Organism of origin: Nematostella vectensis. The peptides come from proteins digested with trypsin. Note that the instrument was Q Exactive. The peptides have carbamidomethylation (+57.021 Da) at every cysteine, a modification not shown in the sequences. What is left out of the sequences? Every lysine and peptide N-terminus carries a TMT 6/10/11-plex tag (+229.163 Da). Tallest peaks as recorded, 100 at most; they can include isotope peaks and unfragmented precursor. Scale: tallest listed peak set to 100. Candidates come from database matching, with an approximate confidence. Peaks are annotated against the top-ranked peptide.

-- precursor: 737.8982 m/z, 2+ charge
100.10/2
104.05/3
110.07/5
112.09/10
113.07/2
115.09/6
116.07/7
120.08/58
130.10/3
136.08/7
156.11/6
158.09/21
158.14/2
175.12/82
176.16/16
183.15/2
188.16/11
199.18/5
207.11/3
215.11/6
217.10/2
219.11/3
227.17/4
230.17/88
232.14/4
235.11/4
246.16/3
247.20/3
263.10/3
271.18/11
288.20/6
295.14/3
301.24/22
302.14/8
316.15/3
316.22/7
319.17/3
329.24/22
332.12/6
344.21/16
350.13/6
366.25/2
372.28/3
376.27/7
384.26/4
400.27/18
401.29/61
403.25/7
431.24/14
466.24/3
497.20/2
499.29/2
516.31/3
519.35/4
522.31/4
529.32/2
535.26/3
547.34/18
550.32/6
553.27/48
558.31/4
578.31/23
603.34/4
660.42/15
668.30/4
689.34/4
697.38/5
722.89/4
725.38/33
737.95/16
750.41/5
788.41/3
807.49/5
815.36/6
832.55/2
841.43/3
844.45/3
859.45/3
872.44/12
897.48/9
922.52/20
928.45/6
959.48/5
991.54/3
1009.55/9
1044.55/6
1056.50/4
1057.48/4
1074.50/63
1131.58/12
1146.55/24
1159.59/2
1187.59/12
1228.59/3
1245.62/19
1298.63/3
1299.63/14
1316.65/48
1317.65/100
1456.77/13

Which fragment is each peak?
  112.09 imm R-NH3
  120.08 imm F
  158.09 y(1)-NH3
  175.12 y(1)
  199.18 internal-LL-CO
  207.11 internal-SF-CO
  217.10 internal-SF-H2O
  227.17 internal-LL
  230.17 whole tag
  235.11 internal-SF
  271.18 y(2)-NH3
  288.20 y(2)
  295.14 internal-FF
  316.15 internal-SDL
  316.22 a(1)
  332.12 internal-FSD-H2O
  344.21 b(1)
  350.13 internal-FSD
  384.26 y(3)-NH3
  401.29 y(3)
  403.25 a(2)
  431.24 b(2)
  497.20 internal-FFSD
  499.29 y(4)-NH3
  516.31 y(4)
  550.32 a(3)
  578.31 b(3)
  603.34 y(5)
  697.38 a(4)
  725.38 b(4)
  750.41 y(6)
  844.45 a(5)
  872.44 b(5)
  897.48 y(7)
  959.48 b(6)
  1044.55 y(8)
  1056.50 b(7)-H2O
  1057.48 b(7)-NH3
  1074.50 b(7)
  1131.58 y(9)
  1159.59 a(8)
  1187.59 b(8)

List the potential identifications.
NSFFFSDLLR (almost certain)

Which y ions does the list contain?
y1, y2, y3, y4, y5, y6, y7, y8 and y9.

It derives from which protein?
CYRIA/CYRIB Rac1 binding domain-containing protein (NEMVEDRAFT_v1g242616, A7S3J0), residues 750 to 759.